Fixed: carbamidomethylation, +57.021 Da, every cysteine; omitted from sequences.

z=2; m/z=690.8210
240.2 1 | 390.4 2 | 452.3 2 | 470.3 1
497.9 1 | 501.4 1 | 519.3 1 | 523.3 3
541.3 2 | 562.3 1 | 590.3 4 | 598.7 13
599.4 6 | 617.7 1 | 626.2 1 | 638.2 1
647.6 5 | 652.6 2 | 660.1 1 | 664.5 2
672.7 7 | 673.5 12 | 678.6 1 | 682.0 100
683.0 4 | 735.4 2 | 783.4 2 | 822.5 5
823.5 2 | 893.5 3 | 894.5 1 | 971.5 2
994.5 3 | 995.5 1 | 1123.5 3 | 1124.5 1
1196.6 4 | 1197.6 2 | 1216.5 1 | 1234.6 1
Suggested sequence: EQETAMTAEKDK
How sure: 99%
Elemental formula: C55H93N15O24S
Monoisotopic mass: 1379.6239 Da
Explained intensity: 65%
Observed mass: 1379.627 Da
Stretches of unproven order: E1-Q2, M6-T7, E9-K12
Peaks accounted for:
240.2 1 <?> | 390.4 2 <?> | 452.3 2 <?> | 470.3 1 <?>
497.9 1 <?> | 501.4 1 <?> | 519.3 1 <y4+> | 523.3 3 <?>
541.3 2 <?> | 562.3 1 <?> | 590.3 4 <y5+> | 598.7 13 <?>
599.4 6 <?> | 617.7 1 <?> | 626.2 1 <?> | 638.2 1 <?>
647.6 5 <?> | 652.6 2 <?> | 660.1 1 <?> | 664.5 2 <?>
672.7 7 <?> | 673.5 12 <y6-H2O+> | 678.6 1 <?> | 682.0 100 <p-H2O++>
683.0 4 <?> | 735.4 2 <?> | 783.4 2 <?> | 822.5 5 <y7+>
823.5 2 <y7+ iso1> | 893.5 3 <y8+> | 894.5 1 <y8+ iso1> | 971.5 2 <?>
994.5 3 <y9+> | 995.5 1 <y9+ iso1> | 1123.5 3 <y10+> | 1124.5 1 <y10+ iso1>
1196.6 4 <?> | 1197.6 2 <?> | 1216.5 1 <?> | 1234.6 1 <?>

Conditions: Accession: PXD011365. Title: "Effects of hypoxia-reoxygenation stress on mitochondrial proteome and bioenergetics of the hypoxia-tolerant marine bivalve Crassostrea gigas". Species: Magallana gigas. Digestion was done with trypsin. MS2 resolution: low (0.5 m/z tolerance).